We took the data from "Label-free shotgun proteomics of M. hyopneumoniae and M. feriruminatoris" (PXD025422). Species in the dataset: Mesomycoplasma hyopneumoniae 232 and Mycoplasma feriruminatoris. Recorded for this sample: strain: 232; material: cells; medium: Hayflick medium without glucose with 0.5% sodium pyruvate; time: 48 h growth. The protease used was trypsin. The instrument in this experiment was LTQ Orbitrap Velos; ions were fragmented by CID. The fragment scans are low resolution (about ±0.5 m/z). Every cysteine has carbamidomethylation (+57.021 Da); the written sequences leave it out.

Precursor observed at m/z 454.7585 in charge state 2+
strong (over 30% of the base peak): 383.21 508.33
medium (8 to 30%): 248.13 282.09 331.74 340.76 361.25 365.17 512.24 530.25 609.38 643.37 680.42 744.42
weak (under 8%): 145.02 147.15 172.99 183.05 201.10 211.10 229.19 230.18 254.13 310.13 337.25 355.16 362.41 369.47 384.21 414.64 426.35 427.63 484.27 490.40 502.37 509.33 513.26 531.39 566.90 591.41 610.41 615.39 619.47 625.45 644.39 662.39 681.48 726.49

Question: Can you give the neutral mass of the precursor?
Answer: It is 907.502 Da, since (m/z − 1.00728) × 2 gives that value.

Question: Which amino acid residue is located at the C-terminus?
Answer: K, that is, lysine.

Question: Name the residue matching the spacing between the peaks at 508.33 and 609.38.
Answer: The peaks are 101.05 apart, matching threonine (T) with residue mass 101.05.

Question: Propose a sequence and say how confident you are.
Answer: EVATFITK
Confidence: confident

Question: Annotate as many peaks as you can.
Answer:
- y1, 147.15
- a2, 201.10
- b2-H2O, 211.10
- b2, 229.19
- y2, 248.13
- b3-H2O, 282.09
- y6-H2O^2+, 331.74
- y6^2+, 340.76
- y3, 361.25
- y3 M+1, 362.41
- b4-H2O, 383.21
- y4, 508.33
- y4 M+1, 509.33
- b5-H2O, 530.25
- b5-H2O M+1, 531.39
- y5, 609.38
- y5 M+1, 610.41
- b6-H2O, 643.37
- b6-H2O M+1, 644.39
- y6-H2O, 662.39
- y6, 680.42
- y6 M+1, 681.48
- b7-H2O, 744.42

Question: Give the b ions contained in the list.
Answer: b2.

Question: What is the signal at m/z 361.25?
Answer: The annotation at m/z 361.25 is y3, which stands for the last 3 residues (ITK), charge 1+.